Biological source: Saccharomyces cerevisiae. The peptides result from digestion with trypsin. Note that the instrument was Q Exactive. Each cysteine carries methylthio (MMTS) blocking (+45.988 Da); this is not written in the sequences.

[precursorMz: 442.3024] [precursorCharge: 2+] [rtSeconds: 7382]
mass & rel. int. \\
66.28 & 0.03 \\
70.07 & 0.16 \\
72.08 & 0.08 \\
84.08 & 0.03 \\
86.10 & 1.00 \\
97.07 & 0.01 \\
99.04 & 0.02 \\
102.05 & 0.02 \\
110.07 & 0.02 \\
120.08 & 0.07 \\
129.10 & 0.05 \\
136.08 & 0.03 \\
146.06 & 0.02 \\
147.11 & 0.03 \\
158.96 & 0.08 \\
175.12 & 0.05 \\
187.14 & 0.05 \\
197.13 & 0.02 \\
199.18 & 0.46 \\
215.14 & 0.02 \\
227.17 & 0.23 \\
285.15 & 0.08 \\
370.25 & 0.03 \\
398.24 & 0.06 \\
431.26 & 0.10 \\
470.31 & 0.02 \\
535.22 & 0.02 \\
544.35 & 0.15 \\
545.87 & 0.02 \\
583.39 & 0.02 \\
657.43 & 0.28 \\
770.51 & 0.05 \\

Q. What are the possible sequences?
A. LLLLGNIK
Posterior probability: 99%

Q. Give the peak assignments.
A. K-NH3 immonium 84.08 | L/I immonium 86.10 | y1-H2O 129.10 | y1 147.11 | a2 199.18 | b2 227.17 | int. LGN 285.15 | int. LLGN 398.24 | y4 431.26 | y5 544.35 | y6 657.43 | y7 770.51

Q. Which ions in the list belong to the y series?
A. y1, y4, y5, y6 and y7.

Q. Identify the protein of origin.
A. Putative protease AXL1 (AXL1, P40851), residues 520 to 527.